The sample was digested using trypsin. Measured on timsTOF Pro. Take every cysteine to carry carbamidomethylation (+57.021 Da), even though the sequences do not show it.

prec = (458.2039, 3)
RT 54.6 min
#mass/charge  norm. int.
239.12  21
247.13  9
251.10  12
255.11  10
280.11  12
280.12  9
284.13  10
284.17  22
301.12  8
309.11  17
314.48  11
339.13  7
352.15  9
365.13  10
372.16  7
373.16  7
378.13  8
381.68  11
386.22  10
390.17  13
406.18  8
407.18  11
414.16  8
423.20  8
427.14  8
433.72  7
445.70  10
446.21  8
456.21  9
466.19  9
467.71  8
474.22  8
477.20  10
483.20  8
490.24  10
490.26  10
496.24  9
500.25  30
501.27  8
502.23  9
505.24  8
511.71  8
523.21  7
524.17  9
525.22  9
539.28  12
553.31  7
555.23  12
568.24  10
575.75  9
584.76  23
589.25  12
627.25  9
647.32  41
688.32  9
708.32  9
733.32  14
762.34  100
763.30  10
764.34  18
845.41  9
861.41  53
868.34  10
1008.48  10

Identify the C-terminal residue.
The residue is lysine (K).

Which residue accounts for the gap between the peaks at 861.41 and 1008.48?
gap=147.07; residue=phenylalanine (F); residue mass=147.07

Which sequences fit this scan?
GFCFVDFDTHK
Estimated confidence: 99%

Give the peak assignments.
284.17 → y2+
500.25 → y4+
647.32 → y5+
762.34 → y6+
381.68 → y6++
861.41 → y7+
1008.48 → y8+
584.76 → y9++
365.13 → b3+
373.16 → y6-NH3++
496.24 → y8-NH3++
575.75 → y9-H2O++
378.13 → internal-DFD
407.18 → internal-CFV
477.20 → internal-VDFD

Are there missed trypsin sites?
No missed sites.

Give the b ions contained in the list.
b3.